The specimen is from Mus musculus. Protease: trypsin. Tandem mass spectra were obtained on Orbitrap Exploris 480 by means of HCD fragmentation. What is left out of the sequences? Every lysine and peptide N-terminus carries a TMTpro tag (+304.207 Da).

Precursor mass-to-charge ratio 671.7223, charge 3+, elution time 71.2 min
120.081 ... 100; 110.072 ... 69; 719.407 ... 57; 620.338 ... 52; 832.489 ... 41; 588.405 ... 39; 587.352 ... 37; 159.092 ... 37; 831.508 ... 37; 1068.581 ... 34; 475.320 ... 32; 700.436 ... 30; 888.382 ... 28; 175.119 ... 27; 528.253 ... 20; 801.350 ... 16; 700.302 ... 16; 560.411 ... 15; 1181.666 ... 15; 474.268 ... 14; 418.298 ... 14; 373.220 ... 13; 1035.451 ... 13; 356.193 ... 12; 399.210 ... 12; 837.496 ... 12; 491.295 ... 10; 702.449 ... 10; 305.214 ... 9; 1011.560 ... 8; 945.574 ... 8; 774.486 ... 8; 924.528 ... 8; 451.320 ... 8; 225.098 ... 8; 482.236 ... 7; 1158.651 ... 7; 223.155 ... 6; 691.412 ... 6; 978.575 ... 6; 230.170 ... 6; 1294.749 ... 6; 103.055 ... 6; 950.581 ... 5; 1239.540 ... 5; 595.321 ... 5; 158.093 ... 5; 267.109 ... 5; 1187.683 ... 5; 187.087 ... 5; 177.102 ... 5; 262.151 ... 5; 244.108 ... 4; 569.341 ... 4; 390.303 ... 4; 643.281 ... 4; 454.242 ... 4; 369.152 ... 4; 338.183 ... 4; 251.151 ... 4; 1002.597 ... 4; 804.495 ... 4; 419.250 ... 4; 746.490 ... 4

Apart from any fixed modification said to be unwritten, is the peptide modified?
Nope.

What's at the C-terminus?
Arginine (R).

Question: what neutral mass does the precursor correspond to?
A neutral mass of 2012.145 Da follows from (m/z − 1.00728) × 3.

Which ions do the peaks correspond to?
immonium H = 110.072; y1-NH3 = 158.093; immonium W = 159.092; y1 = 175.119; HI-CO internal = 223.155; SH internal = 225.098; HI internal = 251.151; whole tag = 305.214; SHI internal = 338.183; y3-NH3 = 356.193; GSSH internal = 369.152; y3 = 373.220; y7++ = 419.250; y4 = 474.268; b1 = 491.295; y5-H2O = 569.341; y5 = 587.352; b2 = 620.338; a3 = 691.412; y6 = 700.436; b3 = 719.407; a4 = 804.495; b4 = 832.489; y7 = 837.496; y8 = 924.528; b5 = 945.574; b6 = 1002.597; y9 = 1011.560; y10 = 1068.581; b8-H2O = 1158.651; y11 = 1181.666; y12 = 1294.749

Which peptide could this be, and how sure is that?
WEVLIGSSHILTPTR
Certainty: 99%
Next best: none

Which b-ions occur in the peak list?
b1, b2, b3, b4, b5 and b6.

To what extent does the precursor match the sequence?
+3.5 ppm, based on a calculated m/z of 671.7199.

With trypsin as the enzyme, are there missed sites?
Zero missed sites.